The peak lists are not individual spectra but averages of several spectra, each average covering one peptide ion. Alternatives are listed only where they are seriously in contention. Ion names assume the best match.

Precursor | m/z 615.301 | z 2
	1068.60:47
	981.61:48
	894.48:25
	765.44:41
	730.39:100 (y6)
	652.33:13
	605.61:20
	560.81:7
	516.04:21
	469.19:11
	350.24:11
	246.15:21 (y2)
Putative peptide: PSSEVSM[+15.9949]IHAR
Chance of being right: 0.60
Alternative assignments: none

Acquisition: The sample was sourced from Escherichia coli. Spectra were acquired by HCD fragmentation. MS2 resolution: low (0.5 m/z tolerance).